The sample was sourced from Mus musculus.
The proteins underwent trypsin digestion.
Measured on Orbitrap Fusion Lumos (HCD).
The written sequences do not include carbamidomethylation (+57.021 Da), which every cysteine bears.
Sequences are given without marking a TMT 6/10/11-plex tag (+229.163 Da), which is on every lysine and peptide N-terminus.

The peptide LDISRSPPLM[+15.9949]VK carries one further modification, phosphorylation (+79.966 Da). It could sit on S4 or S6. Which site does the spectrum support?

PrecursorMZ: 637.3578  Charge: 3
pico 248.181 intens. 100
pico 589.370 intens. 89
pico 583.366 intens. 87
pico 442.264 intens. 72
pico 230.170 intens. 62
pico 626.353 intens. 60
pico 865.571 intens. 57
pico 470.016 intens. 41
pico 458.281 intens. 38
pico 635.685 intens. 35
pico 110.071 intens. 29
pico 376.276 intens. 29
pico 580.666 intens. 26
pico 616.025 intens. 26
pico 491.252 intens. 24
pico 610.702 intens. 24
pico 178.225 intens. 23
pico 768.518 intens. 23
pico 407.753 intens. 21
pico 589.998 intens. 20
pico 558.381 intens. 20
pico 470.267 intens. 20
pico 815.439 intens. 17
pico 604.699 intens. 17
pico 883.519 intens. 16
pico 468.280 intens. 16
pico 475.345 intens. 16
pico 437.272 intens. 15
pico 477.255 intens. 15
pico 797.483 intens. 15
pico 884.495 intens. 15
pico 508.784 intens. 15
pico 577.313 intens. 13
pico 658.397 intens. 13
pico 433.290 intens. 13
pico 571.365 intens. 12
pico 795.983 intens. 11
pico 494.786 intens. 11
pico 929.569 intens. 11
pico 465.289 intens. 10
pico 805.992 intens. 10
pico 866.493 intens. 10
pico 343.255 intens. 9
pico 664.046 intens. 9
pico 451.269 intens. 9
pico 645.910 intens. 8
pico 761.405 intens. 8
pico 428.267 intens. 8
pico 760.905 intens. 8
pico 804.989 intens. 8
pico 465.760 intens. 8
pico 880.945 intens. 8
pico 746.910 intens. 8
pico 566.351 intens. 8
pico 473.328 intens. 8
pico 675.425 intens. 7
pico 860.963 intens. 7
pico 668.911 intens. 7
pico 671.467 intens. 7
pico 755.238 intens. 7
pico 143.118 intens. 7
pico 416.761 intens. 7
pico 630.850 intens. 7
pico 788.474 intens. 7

The answer is S6, corresponding to LDISRS[+79.9663]PPLM[+15.9949]VK. Modification at S6 explains b5^2 at 407.753 and b4 at 658.397; modification at S4 does not.

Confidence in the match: almost certain
Identified fragments:
- b6-98^2, 442.26
- tag ion, 230.17
- y6-64, 865.57
- b2, 458.28
- y1, 376.28
- precursor-64^3, 616.03
- b6^2, 491.25
- y5-64, 768.52
- b5^2, 407.75
- y3-64, 558.38
- precursor-98^3, 604.70
- b6-98, 883.52
- y2, 475.35
- b4, 658.40
- y6-64^2, 433.29
- b3, 571.37
- y6, 929.57
- y6^2, 465.29
- b1, 343.26
- y4-64, 671.47
- y5^2, 416.76